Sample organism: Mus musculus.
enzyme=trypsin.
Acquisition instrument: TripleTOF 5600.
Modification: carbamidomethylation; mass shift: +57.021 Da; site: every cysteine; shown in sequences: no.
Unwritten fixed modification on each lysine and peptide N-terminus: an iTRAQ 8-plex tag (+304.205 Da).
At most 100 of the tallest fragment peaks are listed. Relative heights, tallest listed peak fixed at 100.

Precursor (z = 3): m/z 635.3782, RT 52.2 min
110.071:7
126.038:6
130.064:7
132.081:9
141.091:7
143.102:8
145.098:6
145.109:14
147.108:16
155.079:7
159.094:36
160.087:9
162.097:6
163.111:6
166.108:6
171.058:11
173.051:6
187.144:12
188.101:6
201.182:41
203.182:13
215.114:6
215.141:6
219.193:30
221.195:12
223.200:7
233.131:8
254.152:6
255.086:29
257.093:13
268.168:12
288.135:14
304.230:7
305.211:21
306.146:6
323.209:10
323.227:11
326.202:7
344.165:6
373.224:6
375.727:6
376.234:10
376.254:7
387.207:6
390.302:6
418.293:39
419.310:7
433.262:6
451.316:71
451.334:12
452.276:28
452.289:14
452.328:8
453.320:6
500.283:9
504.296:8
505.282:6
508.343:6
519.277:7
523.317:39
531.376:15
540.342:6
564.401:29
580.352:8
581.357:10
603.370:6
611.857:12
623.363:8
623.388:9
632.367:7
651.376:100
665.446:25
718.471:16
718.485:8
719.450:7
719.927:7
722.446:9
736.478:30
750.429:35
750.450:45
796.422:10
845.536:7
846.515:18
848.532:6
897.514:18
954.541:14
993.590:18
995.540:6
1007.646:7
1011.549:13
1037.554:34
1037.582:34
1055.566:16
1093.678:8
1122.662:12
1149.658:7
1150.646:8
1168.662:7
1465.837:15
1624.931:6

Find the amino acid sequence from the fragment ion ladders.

Taking the precursor at m/z 635.3782 with its charge of 3+, we get a neutral mass of 1903.113 Da.

In the y series, reading runs from the C-terminus and begins at water plus a proton (19.018):
y1 451.316: +432.298 = K(+304.21)
y2 564.401: +113.085 = L/I
y3 665.446: +101.045 = T
y4 736.478: +71.032 = A
y? 1007.646: +271.168 = unidentified residues
Final y -> MH+: 896.47 = unidentified residues

Stepping through the b ions from the N-terminus, beginning from a proton (1.007):
b1 452.276: +451.269 = F with the terminal +304.21
b2 523.317: +71.041 = A
b3 651.376: +128.059 = Q
b4 750.450: +99.074 = V
b5 897.514: +147.064 = F
b6 954.541: +57.027 = G
b8 1168.662: +214.121 = a gap consistent with L/I + T

Combined: FAQVFG[214.121]ATLK. These steps give only the mass of each gap. L stands for leucine or isoleucine, which have the same mass.

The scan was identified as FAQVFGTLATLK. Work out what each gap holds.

- TL: calculated 214.132, observed 214.121
Calculated mass 1903.139 Da; observed 1903.113 Da.

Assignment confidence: 0.90
What each peak is:
  651.376 b3
  451.316 y1
  750.450 b4
  523.317 b2
  1037.582 b7-H2O
  736.478 y4
  564.401 y2
  452.276 b1
  665.446 y3
  305.211 intact tag
  897.514 b5
  1055.566 b7
  718.471 y4-H2O
  954.541 b6
  288.135 int. FGT-H2O
  623.388 a3
  722.446 a4
  1150.646 b8-H2O
  719.450 y4-NH3
  1007.646 y7
  1168.662 b8
  306.146 int. FGT